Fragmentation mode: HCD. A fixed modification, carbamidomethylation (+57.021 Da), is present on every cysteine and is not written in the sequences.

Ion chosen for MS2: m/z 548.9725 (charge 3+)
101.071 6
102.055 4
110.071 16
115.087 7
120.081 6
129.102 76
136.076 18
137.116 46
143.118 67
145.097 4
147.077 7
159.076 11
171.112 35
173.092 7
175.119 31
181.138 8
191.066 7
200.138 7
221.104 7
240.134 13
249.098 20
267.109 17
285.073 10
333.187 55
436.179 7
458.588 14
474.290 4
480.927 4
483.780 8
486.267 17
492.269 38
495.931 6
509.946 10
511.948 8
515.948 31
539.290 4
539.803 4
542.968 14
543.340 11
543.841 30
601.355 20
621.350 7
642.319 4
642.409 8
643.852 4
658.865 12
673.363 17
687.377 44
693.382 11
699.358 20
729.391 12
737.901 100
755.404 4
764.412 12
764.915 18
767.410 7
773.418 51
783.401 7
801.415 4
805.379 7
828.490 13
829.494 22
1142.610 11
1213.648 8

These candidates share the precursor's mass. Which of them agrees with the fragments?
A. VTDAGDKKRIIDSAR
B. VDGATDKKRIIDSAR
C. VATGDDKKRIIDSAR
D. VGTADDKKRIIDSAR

The answer is VATGDDKKRIIDSAR, option C.

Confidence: near certain
Fragment assignments: y1 (175.119); y3 (333.187); y9²⁺ (543.841); y10²⁺ (601.355); y11²⁺ (658.865); y12²⁺ (687.377); y12³⁺ (458.588); y13²⁺ (737.901); y13³⁺ (492.269); y14²⁺ (773.418); y14³⁺ (515.948); b2 (171.112); b9²⁺ (486.267); y13-NH3²⁺ (729.391); y14-H2O²⁺ (764.412); a2 (143.118); precursor-H2O³⁺ (542.968); int. AT-CO (145.097); int. TG (159.076); int. AT (173.092); y14-H2O²⁺ iso1 (764.915)